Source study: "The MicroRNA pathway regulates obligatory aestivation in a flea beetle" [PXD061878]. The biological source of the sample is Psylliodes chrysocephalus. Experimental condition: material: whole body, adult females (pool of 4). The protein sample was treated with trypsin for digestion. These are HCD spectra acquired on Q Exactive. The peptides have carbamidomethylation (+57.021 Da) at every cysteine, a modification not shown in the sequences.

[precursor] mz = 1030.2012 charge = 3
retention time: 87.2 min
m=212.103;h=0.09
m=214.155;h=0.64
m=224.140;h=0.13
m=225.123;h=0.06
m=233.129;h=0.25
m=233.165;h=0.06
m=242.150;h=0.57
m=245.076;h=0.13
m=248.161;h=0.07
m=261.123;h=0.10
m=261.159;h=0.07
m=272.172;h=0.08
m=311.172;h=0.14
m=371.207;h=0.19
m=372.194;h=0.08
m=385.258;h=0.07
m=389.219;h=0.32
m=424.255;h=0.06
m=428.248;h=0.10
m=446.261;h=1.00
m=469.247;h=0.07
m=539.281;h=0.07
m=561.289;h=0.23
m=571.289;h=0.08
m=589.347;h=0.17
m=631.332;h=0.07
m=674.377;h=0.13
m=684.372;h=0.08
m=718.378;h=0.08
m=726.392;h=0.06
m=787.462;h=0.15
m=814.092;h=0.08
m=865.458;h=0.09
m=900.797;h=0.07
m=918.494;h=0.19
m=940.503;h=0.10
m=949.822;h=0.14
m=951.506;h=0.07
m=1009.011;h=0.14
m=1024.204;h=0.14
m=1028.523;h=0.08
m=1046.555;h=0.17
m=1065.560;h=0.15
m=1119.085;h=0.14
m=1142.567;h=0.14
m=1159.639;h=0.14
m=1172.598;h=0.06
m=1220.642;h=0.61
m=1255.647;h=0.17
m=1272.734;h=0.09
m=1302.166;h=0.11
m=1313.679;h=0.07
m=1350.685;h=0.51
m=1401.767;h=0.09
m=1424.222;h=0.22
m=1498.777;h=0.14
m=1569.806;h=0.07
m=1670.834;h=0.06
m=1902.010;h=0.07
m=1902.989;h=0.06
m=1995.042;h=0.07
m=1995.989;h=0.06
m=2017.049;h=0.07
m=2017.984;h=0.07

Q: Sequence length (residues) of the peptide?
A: Residue count: 26.

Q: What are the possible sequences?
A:
  QIFPYPNVLN[Deamidated]DEQKELLQMLIDPTTK 85%
  QIFPYPNVLNDEQ[Deamidated]KELLQMLIDPTTK 10%

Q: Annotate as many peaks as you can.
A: int(PN) = 212.103 | a2 = 214.155 | b2-H2O = 224.140 | b2-NH3 = 225.123 | int(PY-CO) = 233.129 | int(IF-CO) = 233.165 | b2 = 242.150 | int(DE) = 245.076 | y2 = 248.161 | int(PY) = 261.123 | int(IF) = 261.159 | int(PNV) = 311.172 | b3-H2O = 371.207 | b3-NH3 = 372.194 | b3 = 389.219 | int(PNVL) = 424.255 | y4-H2O = 428.248 | y4 = 446.261 | b4-NH3 = 469.247 | int(PNVLN[Deamidated]) = 539.281 | y5 = 561.289 | int(PYPNV) = 571.289 | b5-H2O = 631.332 | y6 = 674.377 | int(PYPNVL) = 684.372 | y7 = 787.462 | y23^3 = 900.797 | y8 = 918.494 | y24^3 = 949.822 | y16^2 = 951.506 | y17^2 = 1009.011 | p-H2O^3 = 1024.204 | y9 = 1046.555 | y18^2 = 1065.560 | b19-H2O^2 = 1142.567 | y10 = 1159.639 | y21^2 = 1220.642 | b21-H2O^2 = 1255.647 | y11 = 1272.734 | y22^2 = 1302.166 | b22-NH3^2 = 1313.679 | y23^2 = 1350.685 | y12 = 1401.767 | y24^2 = 1424.222 | b14-NH3 = 1670.834 | y16 = 1902.010 | y17 = 2017.049